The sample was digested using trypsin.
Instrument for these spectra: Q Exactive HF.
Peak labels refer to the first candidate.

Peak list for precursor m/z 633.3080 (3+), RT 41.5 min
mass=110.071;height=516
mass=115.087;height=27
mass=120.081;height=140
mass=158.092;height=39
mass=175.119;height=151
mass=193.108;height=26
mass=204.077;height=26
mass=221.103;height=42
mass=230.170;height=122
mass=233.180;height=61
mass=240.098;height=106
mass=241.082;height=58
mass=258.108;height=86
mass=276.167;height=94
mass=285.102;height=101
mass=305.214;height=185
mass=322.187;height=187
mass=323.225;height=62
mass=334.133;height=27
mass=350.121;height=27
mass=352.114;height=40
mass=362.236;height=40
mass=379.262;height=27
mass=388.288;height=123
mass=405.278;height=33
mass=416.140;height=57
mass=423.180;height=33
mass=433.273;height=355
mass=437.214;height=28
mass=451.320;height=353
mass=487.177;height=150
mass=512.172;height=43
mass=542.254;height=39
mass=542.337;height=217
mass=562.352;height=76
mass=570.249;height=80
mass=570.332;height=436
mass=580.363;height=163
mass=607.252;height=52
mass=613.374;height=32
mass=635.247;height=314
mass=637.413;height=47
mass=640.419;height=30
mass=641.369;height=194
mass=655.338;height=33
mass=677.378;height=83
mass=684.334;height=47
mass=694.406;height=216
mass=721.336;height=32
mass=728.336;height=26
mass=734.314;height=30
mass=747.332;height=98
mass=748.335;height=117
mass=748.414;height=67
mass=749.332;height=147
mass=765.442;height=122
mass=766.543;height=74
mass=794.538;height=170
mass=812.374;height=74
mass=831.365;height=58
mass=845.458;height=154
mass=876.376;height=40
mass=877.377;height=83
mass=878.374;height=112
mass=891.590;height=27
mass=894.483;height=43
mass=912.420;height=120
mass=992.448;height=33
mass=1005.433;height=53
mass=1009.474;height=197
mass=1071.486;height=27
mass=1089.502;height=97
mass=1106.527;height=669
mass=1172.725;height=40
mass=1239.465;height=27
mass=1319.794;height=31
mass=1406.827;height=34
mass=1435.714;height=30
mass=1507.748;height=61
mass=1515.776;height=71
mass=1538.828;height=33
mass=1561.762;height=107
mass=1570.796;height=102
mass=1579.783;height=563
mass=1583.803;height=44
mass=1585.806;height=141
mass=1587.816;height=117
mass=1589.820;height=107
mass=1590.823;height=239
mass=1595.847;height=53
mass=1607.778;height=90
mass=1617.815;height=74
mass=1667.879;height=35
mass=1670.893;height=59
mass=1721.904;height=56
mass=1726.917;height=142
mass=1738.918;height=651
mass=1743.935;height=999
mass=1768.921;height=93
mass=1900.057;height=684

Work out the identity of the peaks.
110.07 imm(H)
120.08 imm(F)
221.10 b2-CH4SO
285.10 b2
305.21 whole tag
416.14 b3
423.18 b4-CH4SO
451.32 y1
487.18 b4
562.35 y2-H2O
570.25 b5-CH4SO
580.36 y2
677.38 y3-NH3
694.41 y3
747.33 b6
748.41 y4-NH3
765.44 y4
812.37 b7-CH4SO
876.38 b7
894.48 y5

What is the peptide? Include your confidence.
HM(+15.99)MAFIEQEANEK(+304.21)
How sure: probable, 95%

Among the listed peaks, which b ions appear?
b2, b3, b4, b6 and b7.

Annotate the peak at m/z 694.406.
The peak at m/z 694.406 is the ion y3, which here means the last 3 residues (NEK), charge 1+.